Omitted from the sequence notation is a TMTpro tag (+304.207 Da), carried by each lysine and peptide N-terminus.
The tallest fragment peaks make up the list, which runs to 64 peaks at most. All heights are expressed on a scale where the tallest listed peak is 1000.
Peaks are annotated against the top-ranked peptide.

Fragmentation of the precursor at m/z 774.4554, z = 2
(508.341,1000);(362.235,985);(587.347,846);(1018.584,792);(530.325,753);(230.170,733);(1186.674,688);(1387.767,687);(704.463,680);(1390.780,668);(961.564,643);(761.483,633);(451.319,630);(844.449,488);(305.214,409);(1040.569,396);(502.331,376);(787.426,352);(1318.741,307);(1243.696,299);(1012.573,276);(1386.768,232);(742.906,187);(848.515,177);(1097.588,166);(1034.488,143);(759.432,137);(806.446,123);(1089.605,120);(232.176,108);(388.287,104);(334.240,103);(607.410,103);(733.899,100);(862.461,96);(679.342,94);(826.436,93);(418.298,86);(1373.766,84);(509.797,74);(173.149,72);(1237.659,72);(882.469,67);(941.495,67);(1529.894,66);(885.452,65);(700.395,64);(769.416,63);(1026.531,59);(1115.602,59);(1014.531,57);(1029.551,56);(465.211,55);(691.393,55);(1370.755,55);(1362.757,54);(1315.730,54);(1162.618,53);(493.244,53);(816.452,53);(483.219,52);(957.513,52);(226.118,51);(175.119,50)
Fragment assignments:
mz,ion
451.319,y1 +K
508.341,y2 +G
607.410,y3 +V
704.463,y4 +P
761.483,y5 +G
848.515,y6 +S
961.564,y7 +P[Oxidation]
1018.584,y8 +G
509.797,y8(2+)
1186.674,y10 +PA
362.235,b1 +G
530.325,b3 +PA
587.347,b4 +G
700.395,b5 +P[Oxidation]
787.426,b6 +S
844.449,b7 +G
941.495,b8 +P
1040.569,b9 +V
1097.588,b10 +G
769.416,b6-H2O
826.436,b7-H2O
334.240,a1
502.331,a3
759.432,a6
816.452,a7
1012.573,a9
226.118,internal PAG
483.219,internal PAGP[Oxidation]SG
305.214,intact tag
Rank 1: GPAGP[Oxidation]SGPVGK (high, 90%)
Molecular formula: C56[13C]14H116N14[15N]4O20; Bond coverage: 9 of 10; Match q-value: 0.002; Protein: Collagen alpha-2(I) chain (Col1a2, Q01149); Location: 1060-1070; Species: Mus musculus; Residues whose order the peaks leave open: P2-A3

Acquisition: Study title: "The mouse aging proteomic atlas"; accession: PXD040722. Organism: Mus musculus. Experimental condition: strain: C57BL/6J; genotype: wild type; mixed in run: ages 6, 15, 24 and 30 months. Digestion enzyme: trypsin. Mass spectrometer used: Orbitrap Fusion Lumos.